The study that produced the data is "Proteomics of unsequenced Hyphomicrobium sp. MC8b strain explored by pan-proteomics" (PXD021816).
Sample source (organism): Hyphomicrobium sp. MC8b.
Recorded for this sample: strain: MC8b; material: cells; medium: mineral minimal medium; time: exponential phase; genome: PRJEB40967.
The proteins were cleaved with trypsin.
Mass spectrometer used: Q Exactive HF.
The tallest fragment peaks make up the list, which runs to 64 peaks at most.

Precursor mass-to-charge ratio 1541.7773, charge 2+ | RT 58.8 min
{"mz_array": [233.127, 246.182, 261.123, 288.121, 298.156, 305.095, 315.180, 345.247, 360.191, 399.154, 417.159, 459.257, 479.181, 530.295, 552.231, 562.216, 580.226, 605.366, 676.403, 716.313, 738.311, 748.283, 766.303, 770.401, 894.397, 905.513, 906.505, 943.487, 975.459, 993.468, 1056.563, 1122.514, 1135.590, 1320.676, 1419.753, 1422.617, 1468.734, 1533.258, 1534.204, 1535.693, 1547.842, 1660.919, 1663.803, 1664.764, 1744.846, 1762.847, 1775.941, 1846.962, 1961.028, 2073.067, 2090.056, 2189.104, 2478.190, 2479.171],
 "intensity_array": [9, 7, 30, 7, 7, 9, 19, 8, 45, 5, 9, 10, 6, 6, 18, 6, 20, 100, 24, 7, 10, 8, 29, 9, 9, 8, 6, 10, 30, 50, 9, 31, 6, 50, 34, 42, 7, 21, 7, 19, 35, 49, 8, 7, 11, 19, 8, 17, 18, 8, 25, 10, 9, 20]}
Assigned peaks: no ion series assigned
Ranked matches: no peptide assigned